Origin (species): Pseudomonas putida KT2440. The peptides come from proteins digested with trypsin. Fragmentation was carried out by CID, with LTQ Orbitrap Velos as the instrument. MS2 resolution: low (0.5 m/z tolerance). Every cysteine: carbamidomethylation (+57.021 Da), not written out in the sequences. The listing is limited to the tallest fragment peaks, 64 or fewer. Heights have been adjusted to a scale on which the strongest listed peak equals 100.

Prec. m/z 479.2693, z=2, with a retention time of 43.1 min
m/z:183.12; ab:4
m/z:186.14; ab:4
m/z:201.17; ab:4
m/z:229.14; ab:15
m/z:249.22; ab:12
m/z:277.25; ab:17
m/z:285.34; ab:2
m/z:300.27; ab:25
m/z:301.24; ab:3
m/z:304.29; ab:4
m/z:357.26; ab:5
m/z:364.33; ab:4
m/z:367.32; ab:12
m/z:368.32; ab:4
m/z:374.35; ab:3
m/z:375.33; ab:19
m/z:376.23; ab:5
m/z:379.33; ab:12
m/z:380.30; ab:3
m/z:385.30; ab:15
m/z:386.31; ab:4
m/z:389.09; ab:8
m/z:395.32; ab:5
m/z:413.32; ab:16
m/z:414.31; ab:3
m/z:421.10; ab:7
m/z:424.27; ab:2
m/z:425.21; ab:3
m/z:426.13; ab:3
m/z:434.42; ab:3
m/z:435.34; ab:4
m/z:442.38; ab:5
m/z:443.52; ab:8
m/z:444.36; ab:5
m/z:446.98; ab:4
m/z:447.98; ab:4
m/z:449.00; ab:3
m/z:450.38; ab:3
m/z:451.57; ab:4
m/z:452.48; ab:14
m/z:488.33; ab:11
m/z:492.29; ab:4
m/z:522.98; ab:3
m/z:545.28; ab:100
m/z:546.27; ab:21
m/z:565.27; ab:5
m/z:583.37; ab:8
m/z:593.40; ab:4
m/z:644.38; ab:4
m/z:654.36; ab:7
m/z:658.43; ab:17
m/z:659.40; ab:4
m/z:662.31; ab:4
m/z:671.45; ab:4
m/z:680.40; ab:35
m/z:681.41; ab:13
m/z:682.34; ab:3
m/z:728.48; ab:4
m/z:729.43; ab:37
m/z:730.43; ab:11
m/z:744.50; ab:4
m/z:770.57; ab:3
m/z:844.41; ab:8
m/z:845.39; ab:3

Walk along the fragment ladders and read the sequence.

Precursor neutral mass is 956.524 Da (m/z 479.2693, charge state 2+).

Series: y; read from: C-terminus; start: water plus a proton (19.018):
y2 304.29: +285.27 = possibly E + R, or V + W (order not shown)
y3 375.33: +71.04 = A
y4 488.33: +113.00 = L/I
y5 545.28: +56.95 = G
y6 658.43: +113.15 = L/I
y7 729.43: +71.00 = A
y8 844.41: +114.98 = D
What remains between the final y ion and the whole peptide (MH+)? 113.12 = L/I

b-ion ladder, read starting at the N-terminus, from a single proton (1.007):
b2 229.14: +228.13 = possibly D + L/I, or E + V, or M + P, or N + N (order not shown)
b3 300.27: +71.13 = A
b4 413.32: +113.05 = L/I
b6 583.37: +170.05 = possibly A + V, or G + L/I (order not shown)
b7 654.36: +70.99 = A
Last b -> MH+ - H2O (whole peptide): 285.16 = possibly E + R, or V + W (order not shown)

These steps get as far as LDALGLA(285.27 Da), leaving the gaps open. Leu and Ile weigh the same, so both are written L.

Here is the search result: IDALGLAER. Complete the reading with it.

ER weighs 285.144, for the gap of 285.27.
Calculated mass 956.529 Da; observed 956.524 Da.

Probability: 0.99
Peak annotations:
a2	201.17
b2	229.14
b3	300.27
y2	304.29
y3-H2O	357.26
y3	375.33
y3 iso1	376.23
a4	385.30
b4-H2O	395.32
b4	413.32
b4 iso1	414.31
y4	488.33
y5	545.28
y5 iso1	546.27
b6-H2O	565.27
b6	583.37
b7	654.36
y6	658.43
y6 iso1	659.40
y7	729.43
y7 iso1	730.43
y8	844.41
y8 iso1	845.39